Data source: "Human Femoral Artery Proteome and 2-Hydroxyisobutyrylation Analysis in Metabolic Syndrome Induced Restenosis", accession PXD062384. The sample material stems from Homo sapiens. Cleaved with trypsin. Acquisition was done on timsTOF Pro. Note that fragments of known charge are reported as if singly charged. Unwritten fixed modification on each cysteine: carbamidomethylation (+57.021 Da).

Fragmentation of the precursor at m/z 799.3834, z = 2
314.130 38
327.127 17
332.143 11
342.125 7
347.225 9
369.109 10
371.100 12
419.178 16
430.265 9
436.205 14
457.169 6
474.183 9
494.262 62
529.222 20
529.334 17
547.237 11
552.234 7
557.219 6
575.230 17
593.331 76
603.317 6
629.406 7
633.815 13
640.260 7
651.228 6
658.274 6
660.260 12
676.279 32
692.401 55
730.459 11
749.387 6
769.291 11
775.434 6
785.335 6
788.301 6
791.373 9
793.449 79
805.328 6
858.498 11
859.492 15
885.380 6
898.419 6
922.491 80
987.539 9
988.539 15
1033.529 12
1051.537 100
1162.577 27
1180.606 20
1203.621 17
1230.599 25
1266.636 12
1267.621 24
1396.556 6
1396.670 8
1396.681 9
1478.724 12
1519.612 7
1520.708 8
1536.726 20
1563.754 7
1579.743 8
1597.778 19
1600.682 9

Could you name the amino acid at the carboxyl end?
K = lysine.

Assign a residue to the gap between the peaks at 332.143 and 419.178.
Observed difference: 87.035. Matching residue: serine (S). Residue mass: 87.032.

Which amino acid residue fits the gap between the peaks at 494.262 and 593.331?
The separation is 99.069, consistent with valine (V) at residue mass 99.068.

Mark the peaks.
347.225 = y3, 494.262 = y4, 593.331 = y5, 692.401 = y6, 793.449 = y7, 922.491 = y8, 1051.537 = y9, 1266.636 = y11, 633.815 = y11++, 332.143 = b3, 419.178 = b4, 547.237 = b5, 676.279 = b6, 805.328 = b7, 430.265 = y4-CH4SO, 529.334 = y5-CH4SO, 775.434 = y7-H2O, 858.498 = y8-CH4SO, 987.539 = y9-CH4SO, 1033.529 = y9-H2O, 1162.577 = y10-NH3, 1478.724 = y13-H2O, 314.130 = b3-H2O, 529.222 = b5-H2O, 658.274 = b6-H2O, 788.301 = b7-NH3, 474.183 = ESQE internal

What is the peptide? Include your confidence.
TTESQEETVVM(ox)SLK
Reliability: high

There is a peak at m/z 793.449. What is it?
m/z 793.449: y7, the last 7 residues (TVVMSLK), charge 1+.

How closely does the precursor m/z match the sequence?
Computed m/z 799.3849, giving -1.9 ppm error.

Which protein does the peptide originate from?
Caldesmon (CALD1, Q05682), residues 216 to 229.

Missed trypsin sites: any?
None present.